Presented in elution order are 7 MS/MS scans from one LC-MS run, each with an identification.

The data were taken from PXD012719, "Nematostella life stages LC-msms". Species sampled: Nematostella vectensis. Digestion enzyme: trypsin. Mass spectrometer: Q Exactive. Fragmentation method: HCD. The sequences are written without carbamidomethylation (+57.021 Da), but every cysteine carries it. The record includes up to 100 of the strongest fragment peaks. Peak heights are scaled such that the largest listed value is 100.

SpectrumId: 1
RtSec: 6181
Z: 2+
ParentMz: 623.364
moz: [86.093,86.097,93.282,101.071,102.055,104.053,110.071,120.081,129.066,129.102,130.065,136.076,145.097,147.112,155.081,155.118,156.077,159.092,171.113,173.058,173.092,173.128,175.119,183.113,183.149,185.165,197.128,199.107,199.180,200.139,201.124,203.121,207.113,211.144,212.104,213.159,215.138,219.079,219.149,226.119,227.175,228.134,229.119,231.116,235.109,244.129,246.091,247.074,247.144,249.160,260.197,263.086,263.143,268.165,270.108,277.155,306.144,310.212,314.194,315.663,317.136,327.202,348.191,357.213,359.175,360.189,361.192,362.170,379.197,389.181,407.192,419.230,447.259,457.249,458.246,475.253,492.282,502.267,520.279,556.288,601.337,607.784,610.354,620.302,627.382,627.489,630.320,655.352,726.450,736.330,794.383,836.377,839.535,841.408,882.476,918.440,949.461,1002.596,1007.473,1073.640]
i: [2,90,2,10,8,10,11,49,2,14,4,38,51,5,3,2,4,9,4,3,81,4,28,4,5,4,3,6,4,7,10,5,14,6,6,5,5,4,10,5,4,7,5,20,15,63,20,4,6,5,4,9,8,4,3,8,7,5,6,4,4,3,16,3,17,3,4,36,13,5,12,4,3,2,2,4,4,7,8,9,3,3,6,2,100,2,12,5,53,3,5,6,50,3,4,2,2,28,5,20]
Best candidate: TAAYLVPLLER
Est. probability: 99%
Also possible: -
Formula: C58H96N14O16
Precursor neutral mass: 1244.713 Da
Fragment assignments:
m/z 175.119: y1
m/z 627.382: y5
m/z 314.194: y5++
m/z 726.450: y6
m/z 839.535: y7
m/z 1002.596: y8
m/z 1073.640: y9
m/z 173.092: b2
m/z 244.129: b3
m/z 407.192: b4
m/z 520.279: b5
m/z 610.354: y5-NH3
m/z 155.081: b2-H2O
m/z 226.119: b3-H2O
m/z 389.181: b4-H2O
m/z 502.267: b5-H2O
m/z 601.337: b6-H2O
m/z 145.097: a2
m/z 379.197: a4
m/z 492.282: a5
m/z 183.149: internal PL-CO
m/z 185.165: internal LV-CO
m/z 197.128: internal VP
m/z 199.180: internal LL-CO
m/z 207.113: internal AY-CO
m/z 211.144: internal PL
m/z 213.159: internal LV
m/z 227.175: internal LL
m/z 235.109: internal AY
m/z 249.160: internal YL-CO
m/z 277.155: internal YL
m/z 306.144: internal AAY
m/z 310.212: internal LVP
m/z 348.191: internal AYL
m/z 419.230: internal AAYL
m/z 447.259: internal AYLV
m/z 86.097: immonium L/I
m/z 102.055: immonium E
m/z 136.076: immonium Y

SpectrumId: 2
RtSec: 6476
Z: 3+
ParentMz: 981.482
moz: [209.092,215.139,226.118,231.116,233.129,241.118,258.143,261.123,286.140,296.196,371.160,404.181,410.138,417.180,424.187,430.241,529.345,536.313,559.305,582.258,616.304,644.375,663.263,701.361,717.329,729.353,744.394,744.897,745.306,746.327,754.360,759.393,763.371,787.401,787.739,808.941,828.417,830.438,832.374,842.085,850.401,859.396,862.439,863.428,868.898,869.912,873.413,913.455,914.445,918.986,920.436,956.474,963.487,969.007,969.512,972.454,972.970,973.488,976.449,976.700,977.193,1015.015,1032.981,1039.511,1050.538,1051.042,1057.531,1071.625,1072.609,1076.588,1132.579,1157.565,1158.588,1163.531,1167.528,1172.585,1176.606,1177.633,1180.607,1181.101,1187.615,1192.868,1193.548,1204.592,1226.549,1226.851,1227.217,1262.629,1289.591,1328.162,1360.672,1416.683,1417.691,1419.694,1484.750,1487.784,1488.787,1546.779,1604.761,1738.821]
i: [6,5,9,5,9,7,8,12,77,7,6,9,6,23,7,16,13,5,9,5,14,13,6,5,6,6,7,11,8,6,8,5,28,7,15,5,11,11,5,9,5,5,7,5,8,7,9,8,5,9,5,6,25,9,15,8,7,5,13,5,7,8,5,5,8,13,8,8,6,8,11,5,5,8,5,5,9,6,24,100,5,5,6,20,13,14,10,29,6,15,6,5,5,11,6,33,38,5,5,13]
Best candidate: LRDADTGVQTFPGTDYEITVFGEPGTR
Est. probability: 90%
Also possible: -
Formula: C129H196N34O45
Precursor neutral mass: 2941.424 Da
Fragment assignments:
m/z 430.241: y4
m/z 616.304: y6
m/z 763.371: y7
m/z 862.439: y8
m/z 963.487: y9
m/z 1738.821: y16
m/z 869.912: y16++
m/z 729.353: b7
m/z 828.417: b8
m/z 956.474: b9
m/z 1057.531: b10
m/z 1204.592: b11
m/z 1187.615: y11-H2O
m/z 1039.511: b10-H2O
m/z 701.361: a7

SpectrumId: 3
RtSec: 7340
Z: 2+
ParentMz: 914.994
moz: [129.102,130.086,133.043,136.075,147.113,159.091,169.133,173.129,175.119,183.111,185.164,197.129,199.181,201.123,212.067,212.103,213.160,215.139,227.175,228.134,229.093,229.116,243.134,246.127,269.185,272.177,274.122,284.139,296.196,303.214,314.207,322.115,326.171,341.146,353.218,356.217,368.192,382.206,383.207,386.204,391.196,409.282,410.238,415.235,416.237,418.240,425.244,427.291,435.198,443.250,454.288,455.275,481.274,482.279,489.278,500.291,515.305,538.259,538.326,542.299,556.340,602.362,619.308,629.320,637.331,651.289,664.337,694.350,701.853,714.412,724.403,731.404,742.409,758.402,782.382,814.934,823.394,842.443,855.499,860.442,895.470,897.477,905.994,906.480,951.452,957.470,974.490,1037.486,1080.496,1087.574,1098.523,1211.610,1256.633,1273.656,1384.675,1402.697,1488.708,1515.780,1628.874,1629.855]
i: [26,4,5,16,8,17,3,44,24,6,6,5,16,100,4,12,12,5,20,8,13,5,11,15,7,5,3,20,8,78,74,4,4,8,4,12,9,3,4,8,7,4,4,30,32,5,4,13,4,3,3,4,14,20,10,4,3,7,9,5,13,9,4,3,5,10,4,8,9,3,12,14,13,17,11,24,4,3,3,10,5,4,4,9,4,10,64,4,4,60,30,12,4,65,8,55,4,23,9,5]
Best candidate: TVLLEWINEELADKR
Est. probability: 99%
Also possible: -
Formula: C82H133N21O26
Precursor neutral mass: 1827.973 Da
Fragment assignments:
m/z 175.119: y1
m/z 303.214: y2
m/z 418.240: y3
m/z 489.278: y4
m/z 602.362: y5
m/z 731.404: y6
m/z 860.442: y7
m/z 974.490: y8
m/z 1087.574: y9
m/z 1273.656: y10
m/z 637.331: y10++
m/z 1402.697: y11
m/z 701.853: y11++
m/z 1515.780: y12
m/z 1628.874: y13
m/z 814.934: y13++
m/z 201.123: b2
m/z 314.207: b3
m/z 427.291: b4
m/z 742.409: b6
m/z 855.499: b7
m/z 842.443: y7-H2O
m/z 957.470: y8-NH3
m/z 1256.633: y10-NH3
m/z 1384.675: y11-H2O
m/z 183.111: b2-H2O
m/z 296.196: b3-H2O
m/z 409.282: b4-H2O
m/z 538.326: b5-H2O
m/z 724.403: b6-H2O
m/z 173.129: a2
m/z 905.994: parent-H2O++
m/z 906.480: parent-NH3++
m/z 185.164: internal VL-CO
m/z 199.181: internal LL-CO
m/z 213.160: internal VL
m/z 215.139: internal LE-CO
m/z 227.175: internal LL
m/z 228.134: internal IN
m/z 243.134: internal LE
m/z 356.217: internal LLE
m/z 542.299: internal LLEW
m/z 159.091: immonium W

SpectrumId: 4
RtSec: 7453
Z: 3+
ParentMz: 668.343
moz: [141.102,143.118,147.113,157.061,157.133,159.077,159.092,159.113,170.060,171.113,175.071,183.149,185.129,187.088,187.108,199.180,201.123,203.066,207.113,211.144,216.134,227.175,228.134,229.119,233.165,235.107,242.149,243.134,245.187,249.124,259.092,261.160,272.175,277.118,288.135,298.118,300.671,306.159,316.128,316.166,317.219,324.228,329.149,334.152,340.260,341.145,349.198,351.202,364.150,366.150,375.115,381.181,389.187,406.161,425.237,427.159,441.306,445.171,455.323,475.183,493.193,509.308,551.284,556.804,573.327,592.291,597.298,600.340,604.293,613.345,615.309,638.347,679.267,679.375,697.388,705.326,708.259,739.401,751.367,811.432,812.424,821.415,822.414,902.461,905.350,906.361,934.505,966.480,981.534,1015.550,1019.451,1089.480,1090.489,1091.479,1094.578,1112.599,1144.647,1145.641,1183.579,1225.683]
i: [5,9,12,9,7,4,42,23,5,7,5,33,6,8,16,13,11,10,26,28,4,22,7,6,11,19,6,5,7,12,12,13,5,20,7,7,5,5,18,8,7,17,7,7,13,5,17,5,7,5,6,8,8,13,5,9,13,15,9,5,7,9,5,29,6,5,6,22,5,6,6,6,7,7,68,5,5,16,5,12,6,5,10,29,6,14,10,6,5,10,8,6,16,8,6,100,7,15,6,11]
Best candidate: VSFEEWLPIYTEFSKK
Est. probability: 99%
Also possible: -
Formula: C97H139N19O27
Precursor neutral mass: 2002.007 Da
Fragment assignments:
m/z 147.113: y1
m/z 509.308: y4
m/z 638.347: y5
m/z 739.401: y6
m/z 902.461: y7
m/z 1015.550: y8
m/z 1112.599: y9
m/z 556.804: y9++
m/z 1225.683: y10
m/z 613.345: y10++
m/z 187.108: b2
m/z 1094.578: y9-H2O
m/z 316.166: b3-H2O
m/z 159.113: a2
m/z 324.228: internal LPI
m/z 364.150: internal SFE
m/z 406.161: internal FEE
m/z 427.159: internal EEW-H2O
m/z 445.171: internal EEW
m/z 493.193: internal SFEE
m/z 751.367: internal PIYTEF
m/z 159.092: immonium W
Looks chimeric with: AGGSASALLQPLLDNQIGFK (3+), giving y3 351.202, b8 615.309, y7 821.415, y8 934.505

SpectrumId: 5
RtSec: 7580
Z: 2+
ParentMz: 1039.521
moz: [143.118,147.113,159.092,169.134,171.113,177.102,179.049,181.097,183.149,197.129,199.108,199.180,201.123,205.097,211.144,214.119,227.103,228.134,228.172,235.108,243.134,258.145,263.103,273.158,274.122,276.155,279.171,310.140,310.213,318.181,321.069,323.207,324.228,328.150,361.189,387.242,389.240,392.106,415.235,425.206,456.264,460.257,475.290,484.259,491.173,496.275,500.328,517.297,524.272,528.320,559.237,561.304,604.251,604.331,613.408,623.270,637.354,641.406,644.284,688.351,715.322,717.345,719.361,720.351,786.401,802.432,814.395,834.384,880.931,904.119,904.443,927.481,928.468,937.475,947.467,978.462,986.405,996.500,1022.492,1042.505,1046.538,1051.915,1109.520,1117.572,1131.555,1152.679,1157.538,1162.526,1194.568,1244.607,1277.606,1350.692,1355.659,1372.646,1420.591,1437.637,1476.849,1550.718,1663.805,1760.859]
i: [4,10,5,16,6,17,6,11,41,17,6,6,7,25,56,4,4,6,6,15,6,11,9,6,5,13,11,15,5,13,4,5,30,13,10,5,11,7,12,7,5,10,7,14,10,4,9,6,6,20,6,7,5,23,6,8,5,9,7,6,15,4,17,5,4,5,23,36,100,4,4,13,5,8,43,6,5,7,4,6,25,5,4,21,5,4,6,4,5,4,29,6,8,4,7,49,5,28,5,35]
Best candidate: GFIPLLCCAVIDDSQIEK
Est. probability: 99%
Also possible: -
Formula: C91H148N22O29S2
Precursor neutral mass: 2077.027 Da
Fragment assignments:
m/z 147.113: y1
m/z 276.155: y2
m/z 389.240: y3
m/z 517.297: y4
m/z 604.331: y5
m/z 719.361: y6
m/z 834.384: y7
m/z 947.467: y8
m/z 1046.538: y9
m/z 1117.572: y10
m/z 1277.606: y11
m/z 1437.637: y12
m/z 1550.718: y13
m/z 1663.805: y14
m/z 1760.859: y15
m/z 880.931: y15++
m/z 937.475: y16++
m/z 205.097: b2
m/z 318.181: b3
m/z 415.235: b4
m/z 528.320: b5
m/z 641.406: b6
m/z 258.145: y2-H2O
m/z 928.468: y16-H2O++
m/z 177.102: a2
m/z 387.242: a4
m/z 613.408: a6
m/z 143.118: internal AV-CO
m/z 171.113: internal AV
m/z 183.149: internal IP-CO
m/z 211.144: internal IP
m/z 243.134: internal IE
m/z 274.122: internal LC
m/z 321.069: internal CC
m/z 324.228: internal IPL
m/z 392.106: internal CCA
m/z 484.259: internal PLLC
m/z 491.173: internal CCAV
m/z 715.322: internal PLLCCA

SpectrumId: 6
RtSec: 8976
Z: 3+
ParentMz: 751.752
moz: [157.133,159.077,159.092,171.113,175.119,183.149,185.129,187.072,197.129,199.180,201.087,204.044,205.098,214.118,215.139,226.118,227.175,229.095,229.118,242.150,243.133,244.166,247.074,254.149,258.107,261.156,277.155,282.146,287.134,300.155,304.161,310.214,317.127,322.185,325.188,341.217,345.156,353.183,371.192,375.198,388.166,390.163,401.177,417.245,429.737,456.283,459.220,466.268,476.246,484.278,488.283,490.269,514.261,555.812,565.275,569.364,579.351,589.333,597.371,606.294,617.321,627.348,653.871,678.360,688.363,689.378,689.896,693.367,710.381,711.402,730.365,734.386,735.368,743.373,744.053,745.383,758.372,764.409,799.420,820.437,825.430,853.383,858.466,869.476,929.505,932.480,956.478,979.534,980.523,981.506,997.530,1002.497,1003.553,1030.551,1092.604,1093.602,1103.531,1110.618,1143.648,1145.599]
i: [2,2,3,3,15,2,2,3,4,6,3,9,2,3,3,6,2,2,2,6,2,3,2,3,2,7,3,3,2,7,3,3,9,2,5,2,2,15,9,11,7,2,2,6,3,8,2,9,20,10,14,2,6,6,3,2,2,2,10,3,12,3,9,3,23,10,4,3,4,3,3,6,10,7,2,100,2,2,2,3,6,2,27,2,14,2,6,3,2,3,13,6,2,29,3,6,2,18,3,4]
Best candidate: EGIALINGTQLITALGAEALER
Est. probability: 99%
Also possible: -
Formula: C98H169N27O33
Precursor neutral mass: 2252.234 Da
Fragment assignments:
m/z 175.119: y1
m/z 304.161: y2
m/z 417.245: y3
m/z 488.283: y4
m/z 617.321: y5
m/z 688.363: y6
m/z 745.383: y7
m/z 858.466: y8
m/z 429.737: y8++
m/z 929.505: y9
m/z 1030.551: y10
m/z 187.072: b2
m/z 300.155: b3
m/z 371.192: b4
m/z 484.278: b5
m/z 711.402: b7
m/z 869.476: b9
m/z 997.530: b10
m/z 1110.618: b11
m/z 287.134: y2-NH3
m/z 820.437: y16-NH3++
m/z 282.146: b3-H2O
m/z 353.183: b4-H2O
m/z 466.268: b5-H2O
m/z 579.351: b6-H2O
m/z 1092.604: b11-H2O
m/z 159.077: a2
m/z 456.283: a5
m/z 157.133: internal IA-CO
m/z 171.113: internal GI
m/z 185.129: internal IA
m/z 197.129: internal IT-H2O
m/z 199.180: internal LI-CO
m/z 201.087: internal AE
m/z 215.139: internal IT
m/z 227.175: internal LI
m/z 242.150: internal QL
m/z 243.133: internal LE
m/z 258.107: internal GAE
m/z 341.217: internal LIN
m/z 401.177: internal NGTQ

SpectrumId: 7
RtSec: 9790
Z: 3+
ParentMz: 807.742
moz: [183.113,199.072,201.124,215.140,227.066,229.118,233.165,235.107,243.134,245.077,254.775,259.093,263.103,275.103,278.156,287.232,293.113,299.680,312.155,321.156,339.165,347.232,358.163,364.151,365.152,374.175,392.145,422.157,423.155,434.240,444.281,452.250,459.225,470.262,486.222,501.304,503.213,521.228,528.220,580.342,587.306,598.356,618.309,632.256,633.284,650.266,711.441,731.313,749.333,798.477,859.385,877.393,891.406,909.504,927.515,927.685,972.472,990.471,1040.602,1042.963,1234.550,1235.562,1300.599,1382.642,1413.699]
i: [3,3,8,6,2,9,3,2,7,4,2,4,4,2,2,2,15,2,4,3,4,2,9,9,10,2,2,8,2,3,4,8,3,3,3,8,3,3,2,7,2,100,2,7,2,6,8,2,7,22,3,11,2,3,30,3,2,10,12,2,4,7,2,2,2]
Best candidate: EVYEEVGAIEDFIESLPGPSLK
Est. probability: 99%
Also possible: -
Formula: C110H169N23O38
Precursor neutral mass: 2420.204 Da
Fragment assignments:
m/z 347.232: y3
m/z 444.281: y4
m/z 501.304: y5
m/z 598.356: y6
m/z 299.680: y6++
m/z 711.441: y7
m/z 798.477: y8
m/z 927.515: y9
m/z 1040.602: y10
m/z 229.118: b2
m/z 521.228: b4
m/z 650.266: b5
m/z 749.333: b6
m/z 877.393: b8
m/z 990.471: b9
m/z 1234.550: b11
m/z 580.342: y6-H2O
m/z 909.504: y9-H2O
m/z 374.175: b3-H2O
m/z 503.213: b4-H2O
m/z 632.256: b5-H2O
m/z 859.385: b8-H2O
m/z 972.472: b9-H2O
m/z 201.124: a2
m/z 215.140: internal IE-CO
m/z 227.066: internal ED-H2O
m/z 235.107: internal DF-CO
m/z 243.134: internal IE
m/z 245.077: internal ED
m/z 259.093: internal EE
m/z 263.103: internal DF
m/z 275.103: internal YE-H2O
m/z 293.113: internal YE
m/z 339.165: internal PGPS
m/z 358.163: internal EEV
m/z 392.145: internal EDF
m/z 422.157: internal YEE
m/z 452.250: internal PGPSL